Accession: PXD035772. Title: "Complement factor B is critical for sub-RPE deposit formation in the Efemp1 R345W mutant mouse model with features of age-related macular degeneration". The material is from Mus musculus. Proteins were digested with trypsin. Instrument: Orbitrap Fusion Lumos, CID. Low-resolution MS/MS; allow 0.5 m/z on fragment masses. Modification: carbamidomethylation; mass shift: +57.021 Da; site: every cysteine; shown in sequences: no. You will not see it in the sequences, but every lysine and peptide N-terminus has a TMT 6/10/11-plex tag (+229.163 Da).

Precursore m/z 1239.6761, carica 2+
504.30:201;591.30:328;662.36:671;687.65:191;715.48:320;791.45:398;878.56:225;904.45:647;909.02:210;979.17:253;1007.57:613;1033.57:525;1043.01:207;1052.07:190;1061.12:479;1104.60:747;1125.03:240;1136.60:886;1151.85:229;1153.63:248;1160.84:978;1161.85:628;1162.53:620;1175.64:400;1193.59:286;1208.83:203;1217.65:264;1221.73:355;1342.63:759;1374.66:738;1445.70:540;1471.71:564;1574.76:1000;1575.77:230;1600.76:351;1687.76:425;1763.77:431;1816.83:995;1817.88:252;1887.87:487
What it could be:
1. QKYEETHAELEASQK (prob. 99%)
Chemical formula: C100[13C]12H179N24[15N]3O35 | Calculated monoisotopic mass: 2477.3371 Da | Backbone bonds with an ion: 12 of 14 | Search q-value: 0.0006 | Measured neutral mass: 2477.338 Da
Fragment matches:
504.30:201 "y2";591.30:328 "y3";662.36:671 "y4";687.65:191 "unknown";715.48:320 "b2";791.45:398 "y5";878.56:225 "b3";904.45:647 "y6";909.02:210 "b11++";979.17:253 "b13-H2O++";1007.57:613 "b4";1033.57:525 "y7";1043.01:207 "b14-H2O++";1052.07:190 "b14++ or y14-H2O++";1061.12:479 "y14++";1104.60:747 "y8";1125.03:240 "unknown";1136.60:886 "b5";1151.85:229 "unknown";1153.63:248 "unknown";1160.84:978 "unknown";1161.85:628 "unknown";1162.53:620 "unknown";1175.64:400 "unknown";1193.59:286 "unknown";1208.83:203 "unknown";1217.65:264 "unknown";1221.73:355 "unknown";1342.63:759 "y10";1374.66:738 "b7";1445.70:540 "b8";1471.71:564 "y11";1574.76:1000 "b9";1575.77:230 "b9 iso1";1600.76:351 "y12";1687.76:425 "b10";1763.77:431 "y13";1816.83:995 "b11";1817.88:252 "b11 iso1";1887.87:487 "b12"